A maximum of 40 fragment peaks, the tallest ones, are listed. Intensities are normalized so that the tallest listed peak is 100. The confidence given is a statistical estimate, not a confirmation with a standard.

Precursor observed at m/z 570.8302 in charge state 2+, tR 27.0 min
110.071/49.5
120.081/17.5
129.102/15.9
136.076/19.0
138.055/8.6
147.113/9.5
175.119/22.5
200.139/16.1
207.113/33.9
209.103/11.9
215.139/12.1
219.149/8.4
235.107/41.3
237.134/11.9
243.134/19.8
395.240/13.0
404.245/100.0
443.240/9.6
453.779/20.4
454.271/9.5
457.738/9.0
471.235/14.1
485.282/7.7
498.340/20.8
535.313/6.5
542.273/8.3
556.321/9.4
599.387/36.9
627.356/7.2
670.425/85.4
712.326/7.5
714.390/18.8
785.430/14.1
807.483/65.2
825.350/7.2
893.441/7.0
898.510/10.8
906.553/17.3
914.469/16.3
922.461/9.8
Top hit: AYVHATPLIR (near certain, 99%)
Modified residues: none
Formula: C53H85N15O13
Monoisotopic mass: 1139.6451 Da
Bonds covered: 7 of 9
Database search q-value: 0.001
Measured neutral mass: 1139.646 Da
Specificity: one end was not made by the enzyme
Stretches of unproven order: P7-I9
Annotated peaks:
110.071/49.5 "imm H"
120.081/17.5 "?"
129.102/15.9 "?"
136.076/19.0 "imm Y"
138.055/8.6 "?"
147.113/9.5 "?"
175.119/22.5 "y1"
200.139/16.1 "?"
207.113/33.9 "a2"
209.103/11.9 "int(HA)"
215.139/12.1 "?"
219.149/8.4 "?"
235.107/41.3 "b2"
237.134/11.9 "int(VH)"
243.134/19.8 "?"
395.240/13.0 "y7-H2O++"
404.245/100.0 "y7++"
443.240/9.6 "a4"
453.779/20.4 "y8++"
454.271/9.5 "?"
457.738/9.0 "?"
471.235/14.1 "b4"
485.282/7.7 "?"
498.340/20.8 "y4"
535.313/6.5 "y9++"
542.273/8.3 "b5"
556.321/9.4 "?"
599.387/36.9 "y5"
627.356/7.2 "?"
670.425/85.4 "y6"
712.326/7.5 "?"
714.390/18.8 "?"
785.430/14.1 "?"
807.483/65.2 "y7"
825.350/7.2 "?"
893.441/7.0 "?"
898.510/10.8 "?"
906.553/17.3 "y8"
914.469/16.3 "?"
922.461/9.8 "?"

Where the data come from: Protein digestion was performed with trypsin. Setup: Orbitrap Exploris 480, HCD.